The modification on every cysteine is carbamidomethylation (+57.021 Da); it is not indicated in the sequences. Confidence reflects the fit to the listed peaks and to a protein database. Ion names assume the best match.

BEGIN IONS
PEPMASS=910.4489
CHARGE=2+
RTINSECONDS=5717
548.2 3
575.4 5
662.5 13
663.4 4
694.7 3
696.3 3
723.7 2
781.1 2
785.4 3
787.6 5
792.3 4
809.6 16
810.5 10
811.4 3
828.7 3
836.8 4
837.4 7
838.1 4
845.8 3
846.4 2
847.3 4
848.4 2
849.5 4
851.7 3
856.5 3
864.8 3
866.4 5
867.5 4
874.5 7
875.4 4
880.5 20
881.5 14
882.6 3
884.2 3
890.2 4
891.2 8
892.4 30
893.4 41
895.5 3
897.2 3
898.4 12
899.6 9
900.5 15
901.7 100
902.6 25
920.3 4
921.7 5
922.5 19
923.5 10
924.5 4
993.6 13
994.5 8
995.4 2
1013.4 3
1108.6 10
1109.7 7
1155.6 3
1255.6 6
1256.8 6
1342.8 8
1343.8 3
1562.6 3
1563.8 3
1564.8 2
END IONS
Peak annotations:
548.2: b5-NH3+
575.4: y5+
662.5: y6+
663.4: y6+ isotope
809.6: y7+
810.5: y7+ isotope
846.4: y15++
880.5: y8+
881.5: y8+ isotope
901.7: parent-H2O++
922.5: b8-H2O+
923.5: b8-H2O+ isotope
993.6: y9+
1108.6: y10+
1109.7: y10+ isotope
1342.8: y12+
1343.8: y12+ isotope
Proposed peptides:
- QEGYSFDIAFSSLLSR, 99%
Modified residues: none | Error: +2.4 ppm | Protein match: 2,3-bisphosphoglycerate-dependent phosphoglycerate mutase (gpmA, O51602) | Taxon: Borreliella burgdorferi | Stretches of unproven order: E2-Y4, S5-F6, S12-R16

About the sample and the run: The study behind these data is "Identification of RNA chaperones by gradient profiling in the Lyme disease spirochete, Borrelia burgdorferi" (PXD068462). Species sampled: Borreliella burgdorferi. Gradient profiling of Borrelia burgdorferi lysate on a glycerol gradient to find RNA-binding proteins that co-sediment with small RNAs and nascent mRNAs. Proteins in each gradient fraction of one lysate were identified by label-free LC-MS/MS; candidate proteins were then tested for RNA chaperone activity in vitro. Protein cleavage by trypsin. Precursors were fragmented using CID; instrument: LTQ Orbitrap Velos. Fragment tolerance: 0.5 m/z.